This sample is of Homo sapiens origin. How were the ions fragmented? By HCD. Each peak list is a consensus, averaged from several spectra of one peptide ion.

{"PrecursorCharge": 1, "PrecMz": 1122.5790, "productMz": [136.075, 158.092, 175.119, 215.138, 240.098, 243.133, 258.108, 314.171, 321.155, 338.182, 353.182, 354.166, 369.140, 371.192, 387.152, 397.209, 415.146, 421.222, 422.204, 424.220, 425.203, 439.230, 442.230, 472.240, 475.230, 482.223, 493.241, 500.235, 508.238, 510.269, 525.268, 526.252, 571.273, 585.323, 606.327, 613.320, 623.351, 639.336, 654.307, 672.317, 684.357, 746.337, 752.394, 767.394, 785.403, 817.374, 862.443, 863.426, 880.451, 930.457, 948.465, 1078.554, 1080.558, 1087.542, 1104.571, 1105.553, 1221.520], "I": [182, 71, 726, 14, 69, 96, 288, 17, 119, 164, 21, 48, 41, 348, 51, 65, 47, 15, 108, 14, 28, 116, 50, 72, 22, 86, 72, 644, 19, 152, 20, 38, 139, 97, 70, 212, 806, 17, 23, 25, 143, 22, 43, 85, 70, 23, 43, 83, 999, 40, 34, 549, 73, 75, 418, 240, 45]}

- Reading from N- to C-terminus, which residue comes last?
  Arginine, R.

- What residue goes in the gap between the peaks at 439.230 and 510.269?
  Here the gap is 71.039, a match for alanine (A) with its residue mass of 71.037.

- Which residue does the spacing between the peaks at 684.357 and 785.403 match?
  With a residue mass of 101.048, threonine (T) matches the gap of 101.046.

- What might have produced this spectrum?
  LEQEIATYR - 99%

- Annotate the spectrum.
  - 136.075: Imm-Y
- 175.119: y1
- 215.138: a2
- 240.098: int EQ-H2O
- 243.133: b2
- 258.108: int EQ
- 314.171: int EIA
- 338.182: y2
- 369.140: int EQE-H2O
- 371.192: b3
- 387.152: int EQE
- 421.222: y3-H2O
- 439.230: y3
- 442.230: int QEIA
- 472.240: a4
- 482.223: b4-H2O
- 493.241: y4-NH3
- 500.235: b4
- 510.269: y4
- 585.323: a5
- 606.327: y5-NH3
- 613.320: b5
- 623.351: y5
- 684.357: b6
- 752.394: y6
- 767.394: b7-H2O
- 785.403: b7
- 862.443: y7-H2O
- 863.426: y7-NH3
- 880.451: y7
- 930.457: b8-H2O
- 948.465: b8
- 1104.571: p-H2O
- 1105.553: p-NH3

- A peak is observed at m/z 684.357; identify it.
  The signal at m/z 684.357 is annotated b6: the first 6 residues (LEQEIA), charge 1+.

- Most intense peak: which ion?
  The peak at m/z 880.451 is the ion y7, which here means the last 7 residues (QEIATYR), charge 1+.